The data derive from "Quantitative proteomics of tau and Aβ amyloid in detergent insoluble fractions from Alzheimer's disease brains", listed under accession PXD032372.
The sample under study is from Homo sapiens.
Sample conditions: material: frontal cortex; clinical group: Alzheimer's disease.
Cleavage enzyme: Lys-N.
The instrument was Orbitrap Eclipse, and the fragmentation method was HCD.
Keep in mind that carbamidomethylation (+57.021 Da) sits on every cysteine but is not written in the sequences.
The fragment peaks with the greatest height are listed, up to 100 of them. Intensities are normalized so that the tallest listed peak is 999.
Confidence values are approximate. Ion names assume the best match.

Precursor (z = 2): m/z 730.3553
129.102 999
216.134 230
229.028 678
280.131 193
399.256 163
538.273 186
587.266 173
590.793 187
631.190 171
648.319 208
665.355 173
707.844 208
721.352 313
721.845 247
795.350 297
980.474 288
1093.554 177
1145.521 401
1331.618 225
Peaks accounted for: 280.131: y2 +NF, 665.355: y6, 1145.521: y10, 1331.618: y12 +SV, 216.134: b2 +KS, 795.350: b7, 980.474: b9 +GK, 1093.554: b10 +L, 590.793: b11++ +S, 538.273: b10-H2O++, 721.352: precursor-H2O++, 721.845: precursor-NH3++
Rank 1: KSVSDYDGKLSNF, 0.99
PTMs: none
Elemental formula: C64H98N16O23
Bond coverage: 7 of 12
Species: Homo sapiens
Measured neutral mass: 1458.696 Da
Stretches of unproven order: S4-D7, G8-K9, N12-F13